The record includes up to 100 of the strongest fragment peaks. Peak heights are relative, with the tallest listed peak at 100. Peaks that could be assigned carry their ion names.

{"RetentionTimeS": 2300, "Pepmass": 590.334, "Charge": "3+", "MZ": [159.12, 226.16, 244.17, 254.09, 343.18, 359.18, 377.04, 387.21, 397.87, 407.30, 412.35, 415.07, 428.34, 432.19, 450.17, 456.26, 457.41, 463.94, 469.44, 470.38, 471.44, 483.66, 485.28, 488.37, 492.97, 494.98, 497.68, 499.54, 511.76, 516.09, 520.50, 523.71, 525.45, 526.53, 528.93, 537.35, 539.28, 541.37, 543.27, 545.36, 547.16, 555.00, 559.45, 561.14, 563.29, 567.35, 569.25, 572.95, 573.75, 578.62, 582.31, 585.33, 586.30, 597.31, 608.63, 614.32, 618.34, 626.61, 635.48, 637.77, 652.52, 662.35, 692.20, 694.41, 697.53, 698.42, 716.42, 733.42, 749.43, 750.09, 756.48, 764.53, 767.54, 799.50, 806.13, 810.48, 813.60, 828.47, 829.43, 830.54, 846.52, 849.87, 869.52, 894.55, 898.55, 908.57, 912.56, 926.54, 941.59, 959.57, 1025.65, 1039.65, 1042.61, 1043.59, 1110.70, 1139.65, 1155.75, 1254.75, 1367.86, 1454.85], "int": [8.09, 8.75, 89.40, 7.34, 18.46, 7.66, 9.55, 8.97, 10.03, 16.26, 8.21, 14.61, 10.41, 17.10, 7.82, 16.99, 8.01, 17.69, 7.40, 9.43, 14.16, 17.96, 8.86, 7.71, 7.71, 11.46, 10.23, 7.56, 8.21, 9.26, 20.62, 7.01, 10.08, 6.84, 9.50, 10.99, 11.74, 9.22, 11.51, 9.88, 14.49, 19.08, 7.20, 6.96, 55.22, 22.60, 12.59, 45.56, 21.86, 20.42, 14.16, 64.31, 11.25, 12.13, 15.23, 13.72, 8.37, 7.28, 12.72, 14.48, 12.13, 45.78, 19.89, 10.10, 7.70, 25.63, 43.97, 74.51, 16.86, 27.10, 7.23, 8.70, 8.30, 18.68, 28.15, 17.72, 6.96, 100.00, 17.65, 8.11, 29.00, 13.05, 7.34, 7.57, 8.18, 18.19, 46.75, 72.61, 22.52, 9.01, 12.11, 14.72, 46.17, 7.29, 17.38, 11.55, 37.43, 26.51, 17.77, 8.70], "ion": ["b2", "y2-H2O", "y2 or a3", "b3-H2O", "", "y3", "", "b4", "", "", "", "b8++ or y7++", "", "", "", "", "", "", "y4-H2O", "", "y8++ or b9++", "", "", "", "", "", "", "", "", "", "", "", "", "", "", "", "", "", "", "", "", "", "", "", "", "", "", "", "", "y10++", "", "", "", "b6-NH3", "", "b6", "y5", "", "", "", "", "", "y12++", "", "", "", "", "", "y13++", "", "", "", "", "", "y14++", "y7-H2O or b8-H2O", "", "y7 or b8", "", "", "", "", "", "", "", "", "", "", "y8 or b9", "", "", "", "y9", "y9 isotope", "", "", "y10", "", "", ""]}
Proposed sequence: ASLDNILTIPLMKDPK
Probability: 99%
Runners-up: n/a
PTMs: none; Explained intensity: 28%; Bond coverage: 7 of 15; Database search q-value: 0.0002; Observed mass: 1767.980 Da; Order not fixed by the main ion series: A1-S2, N5-I6, T8-L11, M12-K13, D14-K16

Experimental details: Recorded for this sample: run type: fraction series; organism: Candidatus Nanohaloarchaeum antarcticus with Halorubrum lacusprofundi (enrichment co-culture); material: cells (whole cell protein extract); extract: SDS-PAGE gel slice, in-gel trypsin digest; fraction: gel slice 95-175 kDa. The proteins had been digested by trypsin. The data come from Orbitrap Fusion Lumos. Low-resolution MS/MS; allow 0.5 m/z on fragment masses.